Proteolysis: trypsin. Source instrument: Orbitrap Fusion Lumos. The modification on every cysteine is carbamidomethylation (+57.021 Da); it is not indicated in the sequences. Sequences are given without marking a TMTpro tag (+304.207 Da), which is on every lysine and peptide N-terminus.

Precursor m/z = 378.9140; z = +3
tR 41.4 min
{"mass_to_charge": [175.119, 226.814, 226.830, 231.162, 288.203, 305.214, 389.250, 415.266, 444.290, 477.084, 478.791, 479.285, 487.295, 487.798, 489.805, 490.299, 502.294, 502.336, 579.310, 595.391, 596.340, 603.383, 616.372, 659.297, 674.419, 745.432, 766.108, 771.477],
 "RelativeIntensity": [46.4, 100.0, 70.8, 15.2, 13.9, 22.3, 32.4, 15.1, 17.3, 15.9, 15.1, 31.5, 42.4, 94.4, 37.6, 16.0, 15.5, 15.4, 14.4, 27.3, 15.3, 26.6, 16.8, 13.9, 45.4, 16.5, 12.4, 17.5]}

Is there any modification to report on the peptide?
Negative.

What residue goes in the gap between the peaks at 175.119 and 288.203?
A gap of 113.084 fits leucine or isoleucine (L/I), residue mass 113.084.

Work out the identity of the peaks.
175.119 y1; 231.162 b1++; 288.203 y2; 305.214 tag ion; 389.250 y3; 415.266 b5-H2O++; 502.336 y4; 603.383 y5; 616.372 b3-NH3; 674.419 y6

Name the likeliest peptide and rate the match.
RATITLR
Certainty: very high, 99%
Runners-up: none

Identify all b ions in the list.
b1.

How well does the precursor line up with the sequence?
The m/z should be 378.9141 in theory, so the error is -0.3 ppm.

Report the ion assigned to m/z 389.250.
m/z 389.250 represents y3, namely the last 3 residues (TLR), charge 1+.